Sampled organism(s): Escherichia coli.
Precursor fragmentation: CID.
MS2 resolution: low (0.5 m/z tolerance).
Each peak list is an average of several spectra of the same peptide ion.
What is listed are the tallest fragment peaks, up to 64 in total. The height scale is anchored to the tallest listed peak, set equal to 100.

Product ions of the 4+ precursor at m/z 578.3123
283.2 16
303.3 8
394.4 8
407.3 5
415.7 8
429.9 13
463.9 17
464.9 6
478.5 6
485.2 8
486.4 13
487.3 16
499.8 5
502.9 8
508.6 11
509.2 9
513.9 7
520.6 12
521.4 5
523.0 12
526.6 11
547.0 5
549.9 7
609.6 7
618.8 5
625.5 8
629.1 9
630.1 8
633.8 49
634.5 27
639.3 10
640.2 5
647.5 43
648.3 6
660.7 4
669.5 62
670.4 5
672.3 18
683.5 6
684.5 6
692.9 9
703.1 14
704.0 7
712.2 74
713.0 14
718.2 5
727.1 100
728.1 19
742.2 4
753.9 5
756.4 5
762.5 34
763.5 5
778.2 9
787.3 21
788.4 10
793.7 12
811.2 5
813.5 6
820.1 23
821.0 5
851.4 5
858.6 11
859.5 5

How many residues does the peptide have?
20 residues in total.

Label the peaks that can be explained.
303.3 is y2, 813.5 is y7, 463.9 is y8²⁺, 520.6 is y9²⁺, 633.8 is y11²⁺, 669.5 is y12²⁺, 727.1 is y13²⁺, 485.2 is y13³⁺, 762.5 is y14²⁺, 820.1 is y15²⁺, 486.4 is b4, 672.3 is b5, 787.3 is b6, 858.6 is b7, 429.9 is b7²⁺, 487.3 is b8²⁺, 523.0 is b9²⁺, 692.9 is b12²⁺, 788.4 is b6 13C, 859.5 is b7 13C

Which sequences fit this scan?
KPM[Oxidation]LWDADALNLLAINPDKR
Assignment confidence: secure
Could also be: none found

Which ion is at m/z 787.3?
m/z 787.3 = b6; the first 6 residues (KPMLWD), charge 1+.